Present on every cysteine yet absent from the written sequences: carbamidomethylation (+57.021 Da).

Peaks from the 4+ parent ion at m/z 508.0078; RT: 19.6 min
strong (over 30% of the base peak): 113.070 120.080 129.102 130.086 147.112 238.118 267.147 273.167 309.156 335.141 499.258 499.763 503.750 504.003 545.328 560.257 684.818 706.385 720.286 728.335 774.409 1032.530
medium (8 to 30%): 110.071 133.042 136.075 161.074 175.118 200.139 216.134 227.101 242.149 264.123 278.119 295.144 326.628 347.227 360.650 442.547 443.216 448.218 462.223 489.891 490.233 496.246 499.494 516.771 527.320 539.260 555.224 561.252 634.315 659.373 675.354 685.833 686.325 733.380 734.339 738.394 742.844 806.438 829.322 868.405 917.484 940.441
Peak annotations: y1 +K = 147.112, y3 +SI = 347.227, y5 +PT = 545.328, y5^2+ = 273.167, y6 +N = 659.373, y7 +F = 806.438, y9 +PE = 1032.530, y9^2+ = 516.771, y16^3+ = 634.315, b4 = 555.224, b4^2+ = 278.119, b5^2+ +N = 335.141, b11^2+ = 685.833, b12^2+ +N = 742.844, y1-H2O = 129.102, y1-NH3 = 130.086, y5-H2O = 527.320, b5-NH3^2+ = 326.628, b9-NH3^2+ = 539.260, b12-NH3^2+ = 734.339, precursor-NH3^4+ = 503.750, immonium H = 110.071, immonium F = 120.080, immonium C(cam) = 133.042, precursor-NH3^4+ isotope = 504.003
Possible peptides:
1. KCEHNLSKPEFNPTSIK (confidence 99%)
Modifications: only the fixed ones; Precursor mass error: -3.8 ppm; Share of listed intensity explained: 44%; Backbone bonds with an ion: 9 of 16; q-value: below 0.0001; Organism: Homo sapiens; Measured neutral mass: 2028.002 Da

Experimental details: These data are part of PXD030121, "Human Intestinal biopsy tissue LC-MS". Taxon: Homo sapiens. Experimental condition: material: colon biopsy tissue; clinical group: severe ulcerative colitis; treatment: none (no infliximab history). Protein digestion was performed with trypsin. Instrument and fragmentation method: Orbitrap Exploris 480, HCD.